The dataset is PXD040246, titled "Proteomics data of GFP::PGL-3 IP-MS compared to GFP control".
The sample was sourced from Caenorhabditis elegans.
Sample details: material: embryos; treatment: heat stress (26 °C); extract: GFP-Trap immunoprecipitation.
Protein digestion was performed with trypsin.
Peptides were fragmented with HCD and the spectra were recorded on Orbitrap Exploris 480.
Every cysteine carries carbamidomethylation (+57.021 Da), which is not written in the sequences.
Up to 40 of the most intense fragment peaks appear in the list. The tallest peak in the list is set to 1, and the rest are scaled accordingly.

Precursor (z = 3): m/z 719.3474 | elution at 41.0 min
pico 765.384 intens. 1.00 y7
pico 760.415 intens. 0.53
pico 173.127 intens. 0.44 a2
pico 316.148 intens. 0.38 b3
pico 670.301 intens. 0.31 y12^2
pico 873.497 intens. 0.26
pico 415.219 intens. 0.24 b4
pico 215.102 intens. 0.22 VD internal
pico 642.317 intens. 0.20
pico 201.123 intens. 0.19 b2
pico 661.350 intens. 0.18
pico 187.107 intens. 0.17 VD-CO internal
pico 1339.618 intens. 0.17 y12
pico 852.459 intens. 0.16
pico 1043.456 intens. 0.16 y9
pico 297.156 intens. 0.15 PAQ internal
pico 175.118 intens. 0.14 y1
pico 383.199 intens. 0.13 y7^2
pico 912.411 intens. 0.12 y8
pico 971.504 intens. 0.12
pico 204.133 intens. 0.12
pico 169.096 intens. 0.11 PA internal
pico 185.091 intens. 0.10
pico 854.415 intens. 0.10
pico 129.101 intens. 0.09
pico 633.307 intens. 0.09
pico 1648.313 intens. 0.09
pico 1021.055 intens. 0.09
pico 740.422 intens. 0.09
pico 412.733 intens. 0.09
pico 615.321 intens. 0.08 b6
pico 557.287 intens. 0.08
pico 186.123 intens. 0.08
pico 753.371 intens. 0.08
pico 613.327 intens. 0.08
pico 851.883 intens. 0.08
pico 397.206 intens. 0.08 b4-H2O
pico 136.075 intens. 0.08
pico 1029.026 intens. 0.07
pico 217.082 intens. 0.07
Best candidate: TVDVVTTTPAQMM[+15.9949]PTASSFR (0.85); or anything else (0.15)
Theoretical neutral mass: 2155.0289 Da | Bond coverage: 9 of 19 | Protein match: Uncharacterized protein (C08F8.3, S6FN37) | Location: 298-317 | Protein's organism: Caenorhabditis elegans | Measured neutral mass: 2155.020 Da